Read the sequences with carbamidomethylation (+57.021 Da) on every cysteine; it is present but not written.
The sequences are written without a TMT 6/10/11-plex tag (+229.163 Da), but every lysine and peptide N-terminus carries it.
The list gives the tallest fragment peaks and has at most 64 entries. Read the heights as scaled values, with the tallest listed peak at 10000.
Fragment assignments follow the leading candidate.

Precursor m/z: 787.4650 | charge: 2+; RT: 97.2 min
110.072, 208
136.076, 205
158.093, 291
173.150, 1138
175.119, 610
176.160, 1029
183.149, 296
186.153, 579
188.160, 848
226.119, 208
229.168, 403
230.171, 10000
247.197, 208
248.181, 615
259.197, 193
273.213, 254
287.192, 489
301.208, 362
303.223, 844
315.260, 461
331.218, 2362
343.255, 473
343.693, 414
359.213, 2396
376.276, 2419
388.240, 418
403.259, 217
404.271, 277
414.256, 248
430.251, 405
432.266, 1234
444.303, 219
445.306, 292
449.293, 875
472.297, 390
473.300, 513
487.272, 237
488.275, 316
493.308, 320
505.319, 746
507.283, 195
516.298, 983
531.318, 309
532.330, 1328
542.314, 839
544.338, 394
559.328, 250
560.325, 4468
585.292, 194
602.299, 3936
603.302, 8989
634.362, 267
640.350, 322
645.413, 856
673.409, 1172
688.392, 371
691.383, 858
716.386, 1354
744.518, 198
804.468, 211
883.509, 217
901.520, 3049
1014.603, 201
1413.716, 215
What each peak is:
376.276,y1
505.319,y2
634.362,y3
691.383,y4
804.468,y5
901.520,y6
1014.603,y7
331.218,b1
432.266,b2
560.325,b3
673.409,b4
883.509,y6-18
414.256,b2-18
542.314,b3-18
303.223,a1
404.271,a2
532.330,a3
645.413,a4
230.171,tag ion
Best match: TTQIPIGEEK, 99%
Formula: C64[13C]8H122N14[15N]2O22 | Backbone bonds with an ion: 9 of 9 | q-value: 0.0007 | Residues whose order the peaks leave open: none

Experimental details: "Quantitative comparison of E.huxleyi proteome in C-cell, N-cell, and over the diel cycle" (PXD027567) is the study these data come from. Sample: Emiliania huxleyi. Proteins were subjected to digestion with trypsin. Instrument = Q Exactive HF; fragmentation = HCD.